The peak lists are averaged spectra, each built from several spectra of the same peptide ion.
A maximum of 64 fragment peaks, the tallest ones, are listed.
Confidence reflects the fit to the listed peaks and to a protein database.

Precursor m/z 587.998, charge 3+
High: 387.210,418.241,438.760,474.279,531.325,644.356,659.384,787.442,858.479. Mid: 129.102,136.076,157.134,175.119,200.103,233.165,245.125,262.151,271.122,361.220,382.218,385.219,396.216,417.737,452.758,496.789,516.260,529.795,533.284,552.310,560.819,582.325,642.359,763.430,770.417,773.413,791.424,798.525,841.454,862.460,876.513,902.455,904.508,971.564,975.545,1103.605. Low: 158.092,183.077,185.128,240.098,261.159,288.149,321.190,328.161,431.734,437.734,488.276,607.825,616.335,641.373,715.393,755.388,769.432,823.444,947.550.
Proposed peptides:
  MRLDKFIAQQLGVSR: 99%
Calculated monoisotopic mass: 1760.9720 Da | Cleavages seen: 12 of 14 | Protein match: Ribosomal small subunit pseudouridine synthase A (rsuA, P0AA43) | Order not fixed by the main ion series: M1-R2, L3-D4
Assignments:
418.241,y4
858.479,y8
531.325,y5
659.384,y6
787.442,y7
387.210,b6-H2O++
644.356,b5
791.424,b6
516.260,b4
396.216,b6++
582.325,prec-NH3+++
770.417,y7-NH3
175.119,y1
642.359,y6-NH3
841.454,y8-NH3
452.758,b7++
904.508,b7
233.165,internal-FI-CO
773.413,b6-H2O
975.545,b8
262.151,y2
385.219,y7-H2O++
971.564,y9
876.513,a7
200.103,internal-AQ
763.430,a6
245.125,y2-NH3
157.134,internal-IA-CO
271.122,b2-NH3
552.310,b9++
361.220,y3
1103.605,b9
616.335,b10++
185.128,internal-IA
641.373,y6-H2O
947.550,a8
288.149,b2
321.190,y6-H2O++
607.825,b10-NH3++
488.276,b8++
158.092,y1-NH3
261.159,internal-FI
769.432,y7-H2O
328.161,internal-AQQ

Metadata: The sample was sourced from Escherichia coli. The peptide ions were fragmented by HCD.